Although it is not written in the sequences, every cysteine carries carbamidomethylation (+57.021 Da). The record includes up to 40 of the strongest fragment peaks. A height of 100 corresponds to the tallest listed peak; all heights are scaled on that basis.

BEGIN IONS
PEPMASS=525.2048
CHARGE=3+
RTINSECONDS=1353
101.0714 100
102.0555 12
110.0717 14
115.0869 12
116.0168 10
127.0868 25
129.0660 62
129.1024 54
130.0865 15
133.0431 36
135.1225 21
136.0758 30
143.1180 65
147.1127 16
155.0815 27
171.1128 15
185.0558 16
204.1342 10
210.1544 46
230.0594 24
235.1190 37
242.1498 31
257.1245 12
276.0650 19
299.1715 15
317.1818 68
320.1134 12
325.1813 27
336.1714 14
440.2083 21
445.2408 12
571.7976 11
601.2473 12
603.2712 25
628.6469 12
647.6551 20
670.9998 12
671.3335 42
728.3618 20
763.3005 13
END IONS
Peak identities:
- y2, 210.1544
- y3, 325.1813
- y4, 440.2083
- y5, 603.2712
- y6, 763.3005
- y10 2+, 601.2473
- b2, 276.0650
- b5 2+, 320.1134
- y1-H2O, 135.1225
- a1, 133.0431
- immonium E, 102.0555
- immonium H, 110.0717
- immonium Y, 136.0758
Putative peptide: CDPHEATCYDDGK(+6) - confident
Theoretical neutral mass: 1572.5916 Da; Precursor mass error: +0.6 ppm; Matched intensity: 27%; Bonds covered: 8 of 12; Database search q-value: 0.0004; Source protein: Fibronectin (Fn1, P11276); Protein positions: 2378-2390

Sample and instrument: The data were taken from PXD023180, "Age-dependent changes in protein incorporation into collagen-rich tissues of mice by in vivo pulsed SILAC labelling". Organism: Mus musculus. Experimental condition: treatment: pulsed SILAC heavy lysine diet. Proteolysis: trypsin. For these spectra the fragmentation method was HCD.